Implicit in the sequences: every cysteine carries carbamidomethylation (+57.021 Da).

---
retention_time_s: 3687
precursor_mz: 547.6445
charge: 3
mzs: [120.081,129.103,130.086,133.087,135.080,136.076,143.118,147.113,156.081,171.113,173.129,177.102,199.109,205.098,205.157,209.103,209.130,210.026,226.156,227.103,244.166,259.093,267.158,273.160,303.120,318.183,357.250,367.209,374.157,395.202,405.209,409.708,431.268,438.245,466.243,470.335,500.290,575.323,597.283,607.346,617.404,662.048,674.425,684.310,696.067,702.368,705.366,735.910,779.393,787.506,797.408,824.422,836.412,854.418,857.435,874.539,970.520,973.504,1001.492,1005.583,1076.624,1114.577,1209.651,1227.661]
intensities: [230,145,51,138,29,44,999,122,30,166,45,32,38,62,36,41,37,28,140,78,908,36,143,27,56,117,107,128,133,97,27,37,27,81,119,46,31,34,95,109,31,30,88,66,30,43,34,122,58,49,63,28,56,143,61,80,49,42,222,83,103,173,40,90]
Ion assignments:
y_1 +K	147.113
y_2 +P	244.166
y_3 +L	357.250
y_4 +L	470.335
y_5 +F	617.404
y_6 +G	674.425
y_7 +L	787.506
y_8 +S	874.539
y_9 +M	1005.583
y_10 +A	1076.624
y_11^2 +H	607.346
y_14^2 +GSL	735.910
b_2 +GL	171.113
b_9	854.418
y_1-H2O	129.103
y_1-NH3	130.086
y_2-H2O	226.156
b_9-H2O	836.412
a_2	143.118
GF-CO internal	177.102
GF internal	205.098
HA internal	209.103
LGF internal	318.183
GSLH internal	395.202
LGFL internal	431.268
Imm-F	120.081
Peptide call: GLGSLHAMSLGFLLPK
Posterior probability: 0.99
Mods: none
Molecular formula: C76H125N19O19S
Theoretical neutral mass: 1639.9120 Da
Mass error: -0.2 ppm
Intensity explained: 63%
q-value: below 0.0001
Protein's organism: Gibberella zeae

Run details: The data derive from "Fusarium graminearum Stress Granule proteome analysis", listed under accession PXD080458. Taxon: Fusarium graminearum. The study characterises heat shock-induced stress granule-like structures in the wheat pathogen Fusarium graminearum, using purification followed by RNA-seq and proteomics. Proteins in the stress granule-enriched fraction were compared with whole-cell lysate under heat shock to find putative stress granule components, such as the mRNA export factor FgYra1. Experimental condition: extract: stress granule-enriched fraction. Digestion was done with trypsin. Note that the instrument was Q Exactive.